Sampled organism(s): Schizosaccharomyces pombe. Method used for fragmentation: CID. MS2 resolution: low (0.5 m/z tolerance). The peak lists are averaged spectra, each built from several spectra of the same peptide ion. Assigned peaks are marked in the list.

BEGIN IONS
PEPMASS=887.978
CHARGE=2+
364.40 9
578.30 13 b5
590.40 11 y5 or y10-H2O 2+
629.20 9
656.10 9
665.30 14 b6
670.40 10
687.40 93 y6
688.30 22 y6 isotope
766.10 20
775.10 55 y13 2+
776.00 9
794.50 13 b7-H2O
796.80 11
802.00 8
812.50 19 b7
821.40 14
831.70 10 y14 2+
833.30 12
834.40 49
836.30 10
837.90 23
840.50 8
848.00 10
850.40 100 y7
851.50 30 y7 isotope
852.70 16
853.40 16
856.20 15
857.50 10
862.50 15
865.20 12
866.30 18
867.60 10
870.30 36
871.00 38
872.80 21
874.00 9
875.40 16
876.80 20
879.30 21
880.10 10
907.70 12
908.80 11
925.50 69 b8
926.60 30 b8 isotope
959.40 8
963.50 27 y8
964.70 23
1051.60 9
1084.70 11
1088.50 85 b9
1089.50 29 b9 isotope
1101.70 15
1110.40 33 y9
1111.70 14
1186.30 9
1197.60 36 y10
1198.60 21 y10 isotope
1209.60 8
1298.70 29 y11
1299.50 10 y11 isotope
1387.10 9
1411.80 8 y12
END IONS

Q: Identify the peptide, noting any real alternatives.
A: LIHLTSFLYPNSVDR - almost certain

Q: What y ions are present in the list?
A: y6, y7, y8, y9, y10, y11, y12, y13 and y14.

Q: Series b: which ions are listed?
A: b5, b6, b7, b8 and b9.